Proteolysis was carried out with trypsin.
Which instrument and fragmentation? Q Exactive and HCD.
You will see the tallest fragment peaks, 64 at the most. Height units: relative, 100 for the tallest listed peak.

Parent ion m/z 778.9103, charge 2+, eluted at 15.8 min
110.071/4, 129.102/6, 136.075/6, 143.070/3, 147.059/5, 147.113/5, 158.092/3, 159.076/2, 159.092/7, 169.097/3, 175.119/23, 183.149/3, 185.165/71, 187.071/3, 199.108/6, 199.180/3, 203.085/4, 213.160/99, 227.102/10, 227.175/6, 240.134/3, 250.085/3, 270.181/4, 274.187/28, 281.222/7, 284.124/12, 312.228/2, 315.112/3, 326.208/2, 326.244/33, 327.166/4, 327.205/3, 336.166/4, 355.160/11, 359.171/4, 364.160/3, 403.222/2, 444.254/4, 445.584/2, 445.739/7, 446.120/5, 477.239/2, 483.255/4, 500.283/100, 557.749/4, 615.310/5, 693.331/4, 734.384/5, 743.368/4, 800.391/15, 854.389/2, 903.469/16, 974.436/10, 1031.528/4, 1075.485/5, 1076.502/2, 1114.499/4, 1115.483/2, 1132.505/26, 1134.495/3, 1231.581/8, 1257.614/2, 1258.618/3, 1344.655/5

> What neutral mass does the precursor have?
1555.806 Da = 2 × (m/z − 1.00728).

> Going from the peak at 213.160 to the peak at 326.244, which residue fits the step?
The step is 113.084; leucine or isoleucine (L/I) has residue mass 113.084 and matches it.

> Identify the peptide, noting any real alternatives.
VILVGTC(+71.04)GQDPEVR 90%

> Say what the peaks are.
500.283 -> y4+ | 213.160 -> b2+ | 185.165 -> a2+ | 326.244 -> b3+ | 274.187 -> y2+ | 1132.505 -> y10+ | 175.119 -> y1+ | 800.391 -> y7+ | 227.102 -> internal PE | 974.436 -> y8+ | 1231.581 -> y11+ | 199.108 -> internal PE-CO | 227.175 -> internal IL | 1075.485 -> y9+ | 615.310 -> y5+ | 1344.655 -> y12+ | 483.255 -> y4-NH3+ | 270.181 -> internal LVG | 1114.499 -> y10-H2O+ | 557.749 -> y10-H2O++ | 743.368 -> y6+ | 158.092 -> y1-NH3+ | 199.180 -> internal IL-CO | 1115.483 -> y10-NH3+ | 159.076 -> internal GT